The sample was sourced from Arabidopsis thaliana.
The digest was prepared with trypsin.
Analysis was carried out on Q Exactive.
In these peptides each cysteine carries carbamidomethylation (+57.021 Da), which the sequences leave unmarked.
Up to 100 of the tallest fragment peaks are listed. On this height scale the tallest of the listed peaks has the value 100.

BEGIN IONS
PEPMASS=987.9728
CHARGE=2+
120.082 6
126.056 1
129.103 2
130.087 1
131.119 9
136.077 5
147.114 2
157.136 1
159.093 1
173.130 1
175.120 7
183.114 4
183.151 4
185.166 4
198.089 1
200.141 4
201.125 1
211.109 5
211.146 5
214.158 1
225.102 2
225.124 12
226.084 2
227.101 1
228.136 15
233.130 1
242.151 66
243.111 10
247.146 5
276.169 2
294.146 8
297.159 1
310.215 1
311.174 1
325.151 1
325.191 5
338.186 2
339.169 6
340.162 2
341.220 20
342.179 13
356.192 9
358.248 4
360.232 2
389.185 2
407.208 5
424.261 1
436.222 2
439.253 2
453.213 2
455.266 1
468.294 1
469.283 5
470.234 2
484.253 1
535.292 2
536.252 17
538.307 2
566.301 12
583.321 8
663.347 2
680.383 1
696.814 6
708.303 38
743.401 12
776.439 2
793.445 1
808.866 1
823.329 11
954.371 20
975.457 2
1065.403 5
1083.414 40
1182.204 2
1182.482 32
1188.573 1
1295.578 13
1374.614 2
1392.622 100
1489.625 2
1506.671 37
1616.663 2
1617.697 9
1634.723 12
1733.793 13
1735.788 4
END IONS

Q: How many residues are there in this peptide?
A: 17 amino acid residues.

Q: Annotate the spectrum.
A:
175.120 y1
183.151 internal-PI-CO
200.141 internal-QV-CO
211.146 internal-PI
214.158 a2
225.124 b2-NH3
228.136 internal-QV
242.151 b2
243.111 internal-QN
276.169 y2
310.215 internal-PIV
325.191 internal-NPI
340.162 internal-QNP
341.220 b3
342.179 internal-VQN
356.192 internal-QVQ
407.208 y3
424.261 internal-NPIV
469.283 b4
536.252 y4
566.301 b5-NH3
583.321 b5
663.347 b6-NH3
680.383 b6
696.814 y12++
708.303 y6
776.439 b7-NH3
808.866 y14-H2O++
823.329 y7
954.371 y8
1065.403 y9-H2O
1083.414 y9
1182.482 y10
1295.578 y11
1374.614 y12-H2O
1392.622 y12
1489.625 y13-NH3
1506.671 y13
1617.697 y14-NH3
1634.723 y14
1733.793 y15

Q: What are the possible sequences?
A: IQVQNPIVEMDGDEMTR, very high, 99%

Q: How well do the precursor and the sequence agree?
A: Taking 987.9666 as the calculated m/z, the error equals +6.3 ppm.

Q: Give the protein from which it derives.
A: Isocitrate dehydrogenase [NADP], chloroplastic/mitochondrial (At5g14590, Q8LPJ5), residues 76 to 92 (shared; other genes: 2).

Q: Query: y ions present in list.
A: y1, y2, y3, y4, y6, y7, y8, y9, y10, y11, y12, y13, y14 and y15.

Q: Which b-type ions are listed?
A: b2, b3, b4, b5 and b6.